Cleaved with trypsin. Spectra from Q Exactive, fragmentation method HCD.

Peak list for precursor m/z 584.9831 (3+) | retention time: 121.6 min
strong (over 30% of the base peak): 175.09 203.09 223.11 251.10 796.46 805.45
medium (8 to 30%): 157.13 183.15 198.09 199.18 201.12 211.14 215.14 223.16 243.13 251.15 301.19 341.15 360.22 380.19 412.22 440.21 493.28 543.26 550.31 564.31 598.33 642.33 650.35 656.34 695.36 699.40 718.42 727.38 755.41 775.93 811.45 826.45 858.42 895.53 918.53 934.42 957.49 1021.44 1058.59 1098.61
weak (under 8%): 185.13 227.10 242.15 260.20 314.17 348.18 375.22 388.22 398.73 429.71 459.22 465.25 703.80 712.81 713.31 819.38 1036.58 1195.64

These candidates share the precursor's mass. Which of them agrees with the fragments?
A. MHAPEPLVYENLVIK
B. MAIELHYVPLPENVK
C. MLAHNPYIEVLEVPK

B = MAIELHYVPLPENVK. Series b and y, matched ions: 2 for A, 16 for B and 1 for C.

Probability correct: 99%
Fragment matches:
a2 175.09
b2 203.09
int(AIE) 314.17
int(PEN) 341.15
b6^2 348.18
y3 360.22
int(ELH) 380.19
y7^2 398.73
b7^2 429.71
int(PENV) 440.21
int(IELH) 493.28
int(ELHY) 543.26
y10^2 598.33
int(PLPENV) 650.35
b6 695.36
y6 699.40
y13^2 775.93
y7 796.46
y14^2 811.45
b7 858.42
y8 895.53
b8 957.49
y9 1058.59
y10 1195.64